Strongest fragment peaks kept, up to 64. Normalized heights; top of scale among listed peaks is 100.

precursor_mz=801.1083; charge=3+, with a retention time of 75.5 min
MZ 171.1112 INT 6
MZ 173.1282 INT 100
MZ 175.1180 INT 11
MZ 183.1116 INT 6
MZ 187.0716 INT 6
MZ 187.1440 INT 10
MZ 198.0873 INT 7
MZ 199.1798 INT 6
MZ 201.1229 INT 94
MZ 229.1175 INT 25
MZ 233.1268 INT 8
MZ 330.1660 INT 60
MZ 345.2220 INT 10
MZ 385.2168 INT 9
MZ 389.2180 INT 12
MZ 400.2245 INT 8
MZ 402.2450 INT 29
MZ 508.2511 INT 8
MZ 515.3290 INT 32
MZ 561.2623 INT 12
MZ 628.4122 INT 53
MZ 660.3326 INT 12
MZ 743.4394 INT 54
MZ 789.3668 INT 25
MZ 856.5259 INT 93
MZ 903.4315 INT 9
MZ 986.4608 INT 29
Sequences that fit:
* TVEVPYKGDVENTILDILGGLR (confidence 0.90)
Mods: none | Explained intensity: 85% | Backbone bonds with an ion: 9 of 21 | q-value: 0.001 | Order not shown by the fragments: T1-V2, V4-I14, G20-L21
Identified fragments: 171.1112: LG internal, 173.1282: a2, 175.1180: y1, 183.1116: b2-H2O, 201.1229: b2, 229.1175: VE internal, 330.1660: b3, 345.2220: y3, 385.2168: y4-NH3, 389.2180: PYK internal, 400.2245: b7-H2O++, 402.2450: y4, 515.3290: y5, 561.2623: PYKGD internal, 628.4122: y6, 660.3326: PYKGDV internal, 743.4394: y7, 856.5259: y8

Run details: Sample source (organism): Homo sapiens. Sample conditions: material: skin, inner arm (sun-protected); extract: cellular fraction (NaCl/CHAPS). The protein sample was treated with trypsin for digestion. The measurements were made on LTQ Orbitrap Velos.